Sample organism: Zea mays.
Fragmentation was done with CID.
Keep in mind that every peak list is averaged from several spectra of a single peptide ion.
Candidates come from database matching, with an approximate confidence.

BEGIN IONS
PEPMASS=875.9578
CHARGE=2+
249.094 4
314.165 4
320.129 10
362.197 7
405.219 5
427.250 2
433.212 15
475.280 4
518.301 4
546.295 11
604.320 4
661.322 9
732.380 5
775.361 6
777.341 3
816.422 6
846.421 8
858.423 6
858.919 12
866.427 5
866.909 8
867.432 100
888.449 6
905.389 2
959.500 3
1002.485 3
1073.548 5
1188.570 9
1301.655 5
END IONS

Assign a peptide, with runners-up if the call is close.
QHALLDNLNQELSQK (confidence 99%)

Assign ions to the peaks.
m/z 362.197: y_3
m/z 475.280: y_4
m/z 604.320: y_5
m/z 732.380: y_6
m/z 846.421: y_7
m/z 959.500: y_8
m/z 1073.548: y_9
m/z 1188.570: y_10
m/z 1301.655: y_11
m/z 249.094: b_2-17
m/z 320.129: b_3-17
m/z 433.212: b_4-17
m/z 546.295: b_5-17
m/z 661.322: b_6-17
m/z 775.361: b_7-17
m/z 888.449: b_8-17
m/z 1002.485: b_9-17
m/z 867.432: parent-17^2

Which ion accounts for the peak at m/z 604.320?
For m/z 604.320, the assignment is y_5: the last 5 residues (ELSQK), charge 1+.

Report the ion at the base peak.
m/z: 867.432 | Ion: parent-17^2 | Description: the whole peptide after loss of ammonia